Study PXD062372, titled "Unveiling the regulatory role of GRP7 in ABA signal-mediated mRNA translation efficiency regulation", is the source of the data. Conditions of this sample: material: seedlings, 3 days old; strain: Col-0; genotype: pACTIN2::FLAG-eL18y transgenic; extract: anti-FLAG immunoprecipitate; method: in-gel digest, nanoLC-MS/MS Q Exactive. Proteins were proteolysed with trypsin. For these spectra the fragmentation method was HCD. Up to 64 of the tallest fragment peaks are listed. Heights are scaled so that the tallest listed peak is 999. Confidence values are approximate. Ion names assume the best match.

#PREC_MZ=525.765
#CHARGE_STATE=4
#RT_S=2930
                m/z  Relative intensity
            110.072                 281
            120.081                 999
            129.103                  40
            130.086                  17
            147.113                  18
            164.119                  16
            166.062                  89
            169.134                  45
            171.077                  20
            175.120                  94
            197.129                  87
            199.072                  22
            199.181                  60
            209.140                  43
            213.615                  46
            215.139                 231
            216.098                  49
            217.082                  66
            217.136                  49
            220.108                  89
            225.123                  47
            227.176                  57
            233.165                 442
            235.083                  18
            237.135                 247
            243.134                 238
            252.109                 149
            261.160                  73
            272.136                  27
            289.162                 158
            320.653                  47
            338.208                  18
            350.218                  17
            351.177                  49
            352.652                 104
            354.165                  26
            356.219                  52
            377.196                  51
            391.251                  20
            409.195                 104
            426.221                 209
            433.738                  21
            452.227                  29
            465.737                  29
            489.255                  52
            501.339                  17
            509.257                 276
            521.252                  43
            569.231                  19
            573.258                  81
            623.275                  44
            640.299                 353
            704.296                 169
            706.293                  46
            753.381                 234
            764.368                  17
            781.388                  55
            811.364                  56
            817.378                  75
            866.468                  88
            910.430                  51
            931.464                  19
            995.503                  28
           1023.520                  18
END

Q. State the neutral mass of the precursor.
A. The expression (m/z − 1.00728) × 4 evaluates to 2099.031 Da.

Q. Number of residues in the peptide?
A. Residue count: 17.

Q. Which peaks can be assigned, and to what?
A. 175.120 is y1 +R; 289.162 is y2 +N; 426.221 is y3 +H; 213.615 is y3++; 573.258 is y4 +M[Oxidation]; 704.296 is y5 +M; 352.652 is y5++; 817.378 is y6 +L; 409.195 is y6++; 465.737 is y7++ +L; 261.160 is b2 +FI; 272.136 is y2-NH3; 509.257 is y4-CH4SO; 640.299 is y5-CH4SO; 320.653 is y5-CH4SO++; 753.381 is y6-CH4SO; 377.196 is y6-CH4SO++; 866.468 is y7-CH4SO; 433.738 is y7-CH4SO++; 910.430 is b8-H2O; 1023.520 is b9-H2O; 233.165 is a2; 199.072 is internal-SE-H2O; 199.181 is internal-LL-CO; 209.140 is internal-VH-CO; 215.139 is internal-EL-CO; 216.098 is internal-NT; 217.082 is internal-SE; 225.123 is internal-EL-H2O; 227.176 is internal-LL; 237.135 is internal-VH; 243.134 is internal-EL; 252.109 is internal-HN; 338.208 is internal-LEL-H2O; 350.218 is internal-IVH; 351.177 is internal-VHN; 356.219 is internal-LEL; 452.227 is internal-VHNT; 110.072 is Imm-H; 120.081 is Imm-F

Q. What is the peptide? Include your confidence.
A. FIVHNTSELELLMM[Oxidation]HNR, probability 0.95 / FIVHNTSELELLM[Oxidation]MHNR, probability 0.05
The doubt is over which residue is modified.

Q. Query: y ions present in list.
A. y1, y2, y3, y4, y5, y6 and y7.